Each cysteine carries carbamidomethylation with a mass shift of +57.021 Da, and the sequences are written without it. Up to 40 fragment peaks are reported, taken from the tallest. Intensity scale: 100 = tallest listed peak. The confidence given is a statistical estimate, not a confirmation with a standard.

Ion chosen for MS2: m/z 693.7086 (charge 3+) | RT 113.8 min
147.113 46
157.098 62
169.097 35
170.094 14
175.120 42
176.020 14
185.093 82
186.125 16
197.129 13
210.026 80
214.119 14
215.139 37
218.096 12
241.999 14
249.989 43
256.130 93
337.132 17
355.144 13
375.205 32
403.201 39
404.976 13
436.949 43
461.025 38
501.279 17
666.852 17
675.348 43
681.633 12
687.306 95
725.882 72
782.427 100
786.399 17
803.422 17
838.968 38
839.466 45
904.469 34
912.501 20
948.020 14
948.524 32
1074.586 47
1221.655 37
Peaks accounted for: 147.113 y1; 157.098 a2; 169.097 int(PA); 185.093 b2; 186.125 int(NV-CO); 197.129 int(LT-H2O); 214.119 int(NV); 215.139 int(LT); 256.130 b3; 375.205 a4; 403.201 b4; 666.852 y12-NH3^2+; 725.882 y13^2+; 782.427 y14^2+; 786.399 y7-NH3; 803.422 y7; 838.968 y15^2+; 839.466 y15^2+ iso1; 904.469 y8; 912.501 y16^2+; 948.020 y17^2+; 1074.586 y10; 1221.655 y11
Candidates: {"SPAFILTQFGLTKDNVAEK": 0.99}
Mods: none | Molecular formula: C95H151N23O29 | Calculated monoisotopic mass: 2078.1048 Da | Intensity explained: 63% | Bonds covered: 10 of 18 | Residues whose order the peaks leave open: S1-P2, T7-Q8, G10-L11, K13-E18

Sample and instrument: The peptides result from digestion with trypsin. Mass spectrometer: Q Exactive.